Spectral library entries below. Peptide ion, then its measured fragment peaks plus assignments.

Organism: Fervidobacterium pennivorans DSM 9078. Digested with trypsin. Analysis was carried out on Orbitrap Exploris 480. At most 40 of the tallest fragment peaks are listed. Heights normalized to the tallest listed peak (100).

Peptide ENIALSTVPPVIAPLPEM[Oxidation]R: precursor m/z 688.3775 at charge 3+
<pre>
> 120.081 <37>
> 129.102 <31>
> 130.086 <12>
> 133.043 <14>
> 136.075 <33>
> 147.113 <17>
> 157.134 <13>
> 169.134 <11>
> 175.119 <13> = y1
> 183.149 <22>
> 185.129 <12>
> 197.129 <17>
> 211.145 <14>
> 214.156 <13>
> 226.553 <100>
> 244.096 <24> = b2
> 272.069 <16>
> 294.182 <24> = internal VPP
> 339.165 <11> = b3-H2O
> 357.177 <19> = b3
> 379.695 <15> = y6++
> 407.266 <22> = internal PPVI
> 410.204 <13> = b4-H2O
> 478.301 <20> = internal PPVIA
> 484.252 <11> = y4-CH4SO
> 548.249 <28> = y4
> 586.342 <25> = y11-CH4SO++
> 618.342 <52> = y11++
> 694.388 <66> = y6-CH4SO
> 758.386 <67> = y6
> 765.426 <26> = y7-CH4SO
> 810.431 <11> = b8-H2O
> 829.431 <19> = y7
> 878.518 <19>
> 942.516 <14> = y8
> 1074.621 <13>
> 1128.547 <11>
> 1138.627 <10> = y10
> 1171.670 <13>
> 1172.693 <11>
</pre>
P(correct): 99%

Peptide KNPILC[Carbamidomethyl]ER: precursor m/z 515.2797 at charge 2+
<pre>
> 120.081 <8>
> 129.102 <100>
> 136.076 <9>
> 147.076 <6>
> 147.112 <12>
> 157.133 <11>
> 175.120 <28> = y1
> 183.151 <13>
> 185.129 <8>
> 185.165 <26>
> 199.182 <7>
> 208.106 <6>
> 209.093 <11>
> 211.145 <12>
> 213.160 <15>
> 217.119 <7>
> 226.119 <11> = b2-NH3
> 226.536 <29>
> 226.568 <39>
> 234.146 <8>
> 242.188 <8>
> 243.144 <8> = b2
> 256.129 <13>
> 272.172 <74>
> 282.182 <9>
> 305.183 <17>
> 341.218 <13>
> 343.207 <7>
> 369.212 <7>
> 394.209 <7> = y6++
> 409.724 <7>
> 484.255 <6>
> 577.279 <17> = y4
> 719.364 <14>
> 720.385 <7>
> 787.415 <81> = y6
> 818.441 <28>
> 847.396 <6>
> 901.456 <19> = y7
> 912.429 <6>
</pre>
P(correct): 95%

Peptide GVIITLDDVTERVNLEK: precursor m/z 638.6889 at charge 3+
<pre>
> 120.081 <25>
> 129.102 <65> = a2
> 147.113 <26> = y1
> 157.097 <26> = b2
> 175.119 <18>
> 187.144 <35>
> 199.180 <31>
> 201.069 <16>
> 215.139 <22>
> 226.536 <13>
> 226.568 <15>
> 229.064 <17>
> 246.090 <61>
> 270.181 <30> = b3
> 294.181 <18>
> 328.165 <22>
> 333.122 <20>
> 346.176 <22>
> 359.241 <12>
> 441.249 <24>
> 465.249 <17>
> 471.775 <28>
> 488.281 <26>
> 493.244 <12>
> 542.298 <13>
> 601.366 <46>
> 601.821 <12> = y10++
> 621.339 <17>
> 659.331 <13> = y11++
> 714.450 <51>
> 715.879 <20> = y12++
> 716.363 <15>
> 766.401 <62> = y13++
> 822.942 <33> = y14++
> 845.491 <30>
> 942.541 <100>
> 988.545 <19> = y8
> 1029.574 <52>
> 1143.608 <18>
> 1317.666 <21> = y11
</pre>
P(correct): 99%

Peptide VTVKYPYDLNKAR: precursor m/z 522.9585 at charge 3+
<pre>
> 120.081 <20>
> 128.107 <8>
> 129.102 <100>
> 133.043 <8>
> 136.076 <40> = immonium Y
> 147.112 <9>
> 159.092 <11>
> 173.128 <29> = a2
> 175.119 <19> = y1
> 178.054 <8>
> 183.148 <7>
> 186.124 <10>
> 191.081 <22>
> 201.123 <20> = b2
> 226.118 <9>
> 226.559 <44>
> 228.169 <7>
> 254.160 <7>
> 299.135 <8>
> 322.155 <11>
> 350.148 <8>
> 391.233 <9> = internal VKY
> 399.745 <8>
> 451.036 <7>
> 488.291 <11> = y4
> 488.764 <24> = y8++
> 492.279 <11> = internal TVKY
> 497.288 <9>
> 533.245 <18>
> 570.287 <15> = y9++
> 601.376 <13> = y5
> 634.340 <9> = y10++
> 693.276 <15>
> 694.280 <20>
> 716.406 <18> = y6
> 717.399 <7>
> 756.437 <28>
> 879.464 <9> = y7
> 976.516 <54> = y8
> 1139.586 <12> = y9
</pre>
P(correct): 99%